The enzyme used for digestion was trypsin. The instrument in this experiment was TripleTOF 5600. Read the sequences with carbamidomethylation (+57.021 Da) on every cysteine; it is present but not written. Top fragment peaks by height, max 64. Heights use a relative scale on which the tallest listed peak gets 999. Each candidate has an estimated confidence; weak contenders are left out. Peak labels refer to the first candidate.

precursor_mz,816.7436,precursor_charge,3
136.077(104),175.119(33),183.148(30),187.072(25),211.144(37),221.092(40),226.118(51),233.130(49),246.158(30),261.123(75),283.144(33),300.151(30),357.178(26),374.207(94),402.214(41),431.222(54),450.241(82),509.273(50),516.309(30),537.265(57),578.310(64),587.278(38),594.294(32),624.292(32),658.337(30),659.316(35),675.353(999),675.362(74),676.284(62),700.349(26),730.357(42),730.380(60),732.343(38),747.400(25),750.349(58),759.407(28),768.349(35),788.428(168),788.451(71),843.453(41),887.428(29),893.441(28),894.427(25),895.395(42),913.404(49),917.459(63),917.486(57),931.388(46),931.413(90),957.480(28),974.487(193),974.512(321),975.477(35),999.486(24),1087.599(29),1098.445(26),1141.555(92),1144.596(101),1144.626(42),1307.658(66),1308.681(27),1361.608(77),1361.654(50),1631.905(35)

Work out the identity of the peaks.
175.119 is y1; 246.158 is y2; 450.241 is y4; 578.310 is y5; 675.353 is y6; 788.451 is y7; 917.486 is y8; 974.512 is y9; 1087.599 is y10; 1144.596 is y11; 1307.658 is y12; 759.407 is y14^2+; 221.092 is b2; 768.349 is b7; 931.413 is b8; 1141.555 is b10; 1361.654 is b12; 658.337 is y6-NH3; 957.480 is y9-NH3; 750.349 is b7-H2O; 913.404 is b8-H2O; 183.148 is internal PL-CO; 187.072 is internal GE; 211.144 is internal PL; 226.118 is internal PQ; 233.130 is internal PY-CO; 261.123 is internal PY; 357.178 is internal GLGE; 374.207 is internal PYL; 136.077 is imm(Y)

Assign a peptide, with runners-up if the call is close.
* YGSSPYLYPLYGLGELPQGFAR (99%)

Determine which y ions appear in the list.
y1, y2, y4, y5, y6, y7, y8, y9, y10, y11, y12 and y14.

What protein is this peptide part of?
Rab GDP dissociation inhibitor (TcWFU_000143, A0ABR4QN56, Taenia crassiceps), residues 89 to 110; number of other genes with the same peptide: 1.

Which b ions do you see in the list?
b2, b7, b8, b10 and b12.

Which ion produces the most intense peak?
m/z 675.353 is due to y6, that is, the last 6 residues (PQGFAR), charge 1+.